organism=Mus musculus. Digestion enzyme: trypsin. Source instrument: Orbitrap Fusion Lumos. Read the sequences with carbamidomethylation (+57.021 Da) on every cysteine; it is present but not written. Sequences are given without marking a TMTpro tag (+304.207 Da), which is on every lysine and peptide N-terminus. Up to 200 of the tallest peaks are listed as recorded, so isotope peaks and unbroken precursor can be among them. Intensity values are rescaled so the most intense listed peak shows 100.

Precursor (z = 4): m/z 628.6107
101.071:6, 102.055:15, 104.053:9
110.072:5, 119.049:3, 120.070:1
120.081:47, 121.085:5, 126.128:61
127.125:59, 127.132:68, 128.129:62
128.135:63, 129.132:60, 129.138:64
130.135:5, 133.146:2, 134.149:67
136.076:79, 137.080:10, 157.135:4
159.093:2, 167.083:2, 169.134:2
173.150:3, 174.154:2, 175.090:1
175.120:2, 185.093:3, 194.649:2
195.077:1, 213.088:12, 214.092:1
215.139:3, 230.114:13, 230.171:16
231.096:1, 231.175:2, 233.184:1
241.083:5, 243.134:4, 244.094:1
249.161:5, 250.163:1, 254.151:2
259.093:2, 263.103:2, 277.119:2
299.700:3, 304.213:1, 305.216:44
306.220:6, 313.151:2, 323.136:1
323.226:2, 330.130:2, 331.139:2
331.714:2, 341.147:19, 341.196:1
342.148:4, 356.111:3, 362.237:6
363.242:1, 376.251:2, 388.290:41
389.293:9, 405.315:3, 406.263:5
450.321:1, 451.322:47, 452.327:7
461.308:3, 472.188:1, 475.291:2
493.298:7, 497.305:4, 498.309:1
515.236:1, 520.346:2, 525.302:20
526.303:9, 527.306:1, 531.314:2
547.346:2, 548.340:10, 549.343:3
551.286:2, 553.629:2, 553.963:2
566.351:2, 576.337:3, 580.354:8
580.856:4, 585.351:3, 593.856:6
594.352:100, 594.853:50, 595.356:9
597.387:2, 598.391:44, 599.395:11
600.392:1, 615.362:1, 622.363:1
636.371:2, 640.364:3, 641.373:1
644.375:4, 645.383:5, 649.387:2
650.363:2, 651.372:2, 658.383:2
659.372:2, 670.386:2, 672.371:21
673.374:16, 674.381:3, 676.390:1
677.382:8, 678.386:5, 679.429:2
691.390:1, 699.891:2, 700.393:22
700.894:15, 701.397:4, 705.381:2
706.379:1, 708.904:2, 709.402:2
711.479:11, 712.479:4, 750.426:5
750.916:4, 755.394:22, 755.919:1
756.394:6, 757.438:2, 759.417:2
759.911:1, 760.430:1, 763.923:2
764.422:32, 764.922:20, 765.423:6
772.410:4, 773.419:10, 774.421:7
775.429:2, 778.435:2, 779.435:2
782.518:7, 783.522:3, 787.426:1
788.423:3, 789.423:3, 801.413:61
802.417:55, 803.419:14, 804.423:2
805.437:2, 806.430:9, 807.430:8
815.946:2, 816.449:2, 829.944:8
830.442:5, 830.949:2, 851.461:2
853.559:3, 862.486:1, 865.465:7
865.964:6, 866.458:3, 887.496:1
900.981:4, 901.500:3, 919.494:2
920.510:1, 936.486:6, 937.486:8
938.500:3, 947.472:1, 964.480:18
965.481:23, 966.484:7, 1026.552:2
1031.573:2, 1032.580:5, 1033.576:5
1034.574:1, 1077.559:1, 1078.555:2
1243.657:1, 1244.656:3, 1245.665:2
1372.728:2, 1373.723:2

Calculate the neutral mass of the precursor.
The calculation (m/z − 1.00728) × 4 returns 2510.414 Da.

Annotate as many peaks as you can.
451.322  y1
598.391  y2
299.700  y2++
711.479  y3
782.518  y4
853.559  y5
406.263  b1
493.298  b2
640.364  b3
755.394  b4
594.352  b5++
700.393  b7++
764.422  b8++
829.944  b9++
865.465  b10++
900.981  b11++
475.291  b2-H2O
585.351  b5-H2O++
691.390  b7-H2O++
341.147  internal-PDQ
472.188  internal-PDQM
101.071  Imm-Q
104.053  Imm-M
120.081  Imm-F
305.216  cleaved tag
126.128  tag reporter
127.125  tag reporter
127.132  tag reporter
128.129  tag reporter
128.135  tag reporter
129.132  tag reporter
129.138  tag reporter
130.135  tag reporter
133.146  tag reporter
134.149  tag reporter
121.085  Imm-F 13C
306.220  cleaved tag 13C
342.148  internal-PDQ 13C
452.327  y1 13C
594.853  b5++ 13C
595.356  b5++ 13C2
599.395  y2 13C
641.373  b3 13C
700.894  b7++ 13C
701.397  b7++ 13C2
712.479  y3 13C
756.394  b4 13C
764.922  b8++ 13C
765.423  b8++ 13C2
783.522  y4 13C
830.442  b9++ 13C
830.949  b9++ 13C2
865.964  b10++ 13C
866.458  b10++ 13C2

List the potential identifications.
TSFDKPDQMAALFK (prob. 99%)